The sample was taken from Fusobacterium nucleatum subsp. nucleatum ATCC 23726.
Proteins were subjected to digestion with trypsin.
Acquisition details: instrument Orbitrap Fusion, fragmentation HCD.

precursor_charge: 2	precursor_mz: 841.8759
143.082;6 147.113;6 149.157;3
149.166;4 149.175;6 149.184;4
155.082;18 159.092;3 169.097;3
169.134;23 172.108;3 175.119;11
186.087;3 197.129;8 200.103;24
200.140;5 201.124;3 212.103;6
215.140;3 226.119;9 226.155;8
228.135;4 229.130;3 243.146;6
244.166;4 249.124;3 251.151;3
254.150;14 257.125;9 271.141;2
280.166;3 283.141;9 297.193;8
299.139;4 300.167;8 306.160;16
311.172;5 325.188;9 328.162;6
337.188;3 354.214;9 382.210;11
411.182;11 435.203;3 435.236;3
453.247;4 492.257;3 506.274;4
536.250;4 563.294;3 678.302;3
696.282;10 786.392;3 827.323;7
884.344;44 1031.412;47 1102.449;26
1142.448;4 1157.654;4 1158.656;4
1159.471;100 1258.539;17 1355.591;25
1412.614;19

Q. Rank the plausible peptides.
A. AAGAGPVGAFGMC[+57.0215]TEMR, probability 99%

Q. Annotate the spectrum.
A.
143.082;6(b2) 147.113;6(?) 149.157;3(?)
149.166;4(?) 149.175;6(?) 149.184;4(?)
155.082;18(internal GP) 159.092;3(?) 169.097;3(?)
169.134;23(internal PV-CO) 172.108;3(a3) 175.119;11(y1)
186.087;3(internal GAG) 197.129;8(internal PV) 200.103;24(b3)
200.140;5(?) 201.124;3(?) 212.103;6(?)
215.140;3(?) 226.119;9(internal AGP) 226.155;8(?)
228.135;4(internal VGA) 229.130;3(?) 243.146;6(a4)
244.166;4(?) 249.124;3(?) 251.151;3(?)
254.150;14(internal GPV) 257.125;9(internal AGAG) 271.141;2(b4)
280.166;3(?) 283.141;9(internal GAGP) 297.193;8(?)
299.139;4(?) 300.167;8(a5) 306.160;16(y2)
311.172;5(internal GPVG) 325.188;9(internal AGPV) 328.162;6(b5)
337.188;3(?) 354.214;9(?) 382.210;11(?)
411.182;11(?) 435.203;3(y3) 435.236;3(?)
453.247;4(?) 492.257;3(?) 506.274;4(b7-H2O)
536.250;4(y4) 563.294;3(b8-H2O) 678.302;3(y12++)
696.282;10(y5) 786.392;3(?) 827.323;7(y6)
884.344;44(y7) 1031.412;47(y8) 1102.449;26(y9)
1142.448;4(y10-NH3) 1157.654;4(?) 1158.656;4(?)
1159.471;100(y10) 1258.539;17(y11) 1355.591;25(y12)
1412.614;19(y13)

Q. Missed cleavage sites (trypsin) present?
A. There are none.

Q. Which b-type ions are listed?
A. b2, b3, b4 and b5.